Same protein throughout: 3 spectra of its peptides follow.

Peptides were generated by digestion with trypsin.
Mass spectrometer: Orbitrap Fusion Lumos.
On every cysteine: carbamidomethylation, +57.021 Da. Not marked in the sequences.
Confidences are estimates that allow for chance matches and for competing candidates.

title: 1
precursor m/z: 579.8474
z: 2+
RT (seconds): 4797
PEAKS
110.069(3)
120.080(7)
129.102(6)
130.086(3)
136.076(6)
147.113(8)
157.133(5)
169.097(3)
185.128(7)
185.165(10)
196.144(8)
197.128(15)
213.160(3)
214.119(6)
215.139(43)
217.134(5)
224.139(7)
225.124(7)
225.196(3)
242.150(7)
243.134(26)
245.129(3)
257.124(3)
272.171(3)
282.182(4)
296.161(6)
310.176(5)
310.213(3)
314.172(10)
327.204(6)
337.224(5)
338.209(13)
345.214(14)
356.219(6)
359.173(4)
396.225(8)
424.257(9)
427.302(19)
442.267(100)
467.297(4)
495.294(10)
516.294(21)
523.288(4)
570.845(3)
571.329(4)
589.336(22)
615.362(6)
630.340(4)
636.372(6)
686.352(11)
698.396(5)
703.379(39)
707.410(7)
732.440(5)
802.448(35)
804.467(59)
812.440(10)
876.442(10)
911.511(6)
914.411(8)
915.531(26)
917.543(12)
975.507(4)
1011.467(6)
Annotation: y1 (147.113), y2 (310.176), y4 (523.288), y5 (636.372), y6 (707.410), y7 (804.467), y8 (917.543), b2 (242.150), y1-H2O (129.102), y1-NH3 (130.086), b2-H2O (224.139), b2-NH3 (225.124), b3-H2O (337.224), b3-NH3 (338.209), b7-H2O (732.440), precursor-H2O^2 (570.845), precursor-NH3^2 (571.329), internal LPA (282.182), internal LNV (327.204), internal PALN (396.225), internal PALNV (495.294), Y immonium (136.076)
ID: QILPALNVYK
Match probability: 0.99
Looks chimeric with: ELLVNFPPTK [z=2] - b2 (243.134), y3 (345.214), b3 (356.219), y4 (442.267), y5 (589.336), y6 (703.379), y7 (802.448), y8 (915.531)

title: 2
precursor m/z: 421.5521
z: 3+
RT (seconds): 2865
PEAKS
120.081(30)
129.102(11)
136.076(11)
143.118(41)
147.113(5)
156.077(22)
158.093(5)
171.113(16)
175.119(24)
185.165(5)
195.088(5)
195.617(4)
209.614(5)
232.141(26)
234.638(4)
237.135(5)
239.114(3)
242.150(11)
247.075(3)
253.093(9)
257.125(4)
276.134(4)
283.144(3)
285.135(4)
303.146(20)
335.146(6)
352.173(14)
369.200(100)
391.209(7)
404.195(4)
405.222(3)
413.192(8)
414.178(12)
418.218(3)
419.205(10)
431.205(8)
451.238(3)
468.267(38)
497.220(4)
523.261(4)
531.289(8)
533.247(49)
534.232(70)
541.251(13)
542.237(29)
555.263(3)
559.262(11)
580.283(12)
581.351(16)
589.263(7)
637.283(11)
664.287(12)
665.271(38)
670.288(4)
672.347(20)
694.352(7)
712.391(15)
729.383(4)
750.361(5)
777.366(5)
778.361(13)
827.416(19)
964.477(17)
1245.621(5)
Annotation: y1 (175.119), y2 (232.141), y3 (369.200), y4 (468.267), y4^2 (234.638), y5 (581.351), y6 (712.391), y7 (827.416), y8 (964.477), b5^2 (276.134), y3-NH3 (352.173), y4-NH3 (451.238), b4-H2O (418.218), b4-NH3 (419.205), b4-H2O^2 (209.614), b5-H2O (533.247), b5-NH3 (534.232), b6-H2O (664.287), b6-NH3 (665.271), b7-H2O (777.366), b7-NH3 (778.361), a2 (158.093), internal GI-CO (143.118), internal GI (171.113), internal HG (195.088), internal VH (237.135), internal DM (247.075), internal HD (253.093), internal IHDM (497.220)
ID: QGIHDMLVHGR
Match probability: 0.99

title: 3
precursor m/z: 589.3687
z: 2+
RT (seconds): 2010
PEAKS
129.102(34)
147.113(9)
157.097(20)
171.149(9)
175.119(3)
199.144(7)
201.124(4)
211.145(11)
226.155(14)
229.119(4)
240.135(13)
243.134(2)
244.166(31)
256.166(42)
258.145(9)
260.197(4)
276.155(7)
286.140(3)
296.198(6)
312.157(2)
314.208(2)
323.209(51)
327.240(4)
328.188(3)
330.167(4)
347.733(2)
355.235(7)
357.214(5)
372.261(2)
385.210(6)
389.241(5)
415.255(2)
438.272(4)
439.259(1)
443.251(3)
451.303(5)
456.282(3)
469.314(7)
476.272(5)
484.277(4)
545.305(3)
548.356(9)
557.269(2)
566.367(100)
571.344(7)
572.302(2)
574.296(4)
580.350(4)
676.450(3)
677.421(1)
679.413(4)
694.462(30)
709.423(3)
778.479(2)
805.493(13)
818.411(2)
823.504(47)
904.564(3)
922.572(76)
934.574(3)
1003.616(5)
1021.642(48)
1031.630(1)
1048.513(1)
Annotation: y1 (147.113), y2 (244.166), y3 (372.261), y4 (469.314), y5 (566.367), y6 (694.462), y6^2 (347.733), y7 (823.504), y8 (922.572), y9 (1021.642), b2 (157.097), b3 (256.166), b4 (355.235), b5 (484.277), b7 (709.423), b9 (934.574), b10 (1031.630), y2-H2O (226.155), y4-H2O (451.303), y7-H2O (805.493), y8-H2O (904.564), a2 (129.102), a4 (327.240), a5 (456.282), internal VV-CO (171.149), internal VV (199.144), internal VE-CO (201.124), internal VE (229.119), internal EK-H2O (240.135), internal EK (258.145), internal KPP (323.209), internal VVE (328.188), internal VEK (357.214)
ID: GVVVEKPPKPK
Match probability: 0.99

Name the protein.
Parkin coregulated gene protein homolog (g.27822, A0A1B6G4I2, Cuerna arida).

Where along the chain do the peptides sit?
GVVVEKPPKPK (38-48), QGIHDMLVHGR (117-127), QILPALNVYK (180-189).

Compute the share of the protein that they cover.
13% of the sequence (32 out of 245 residues).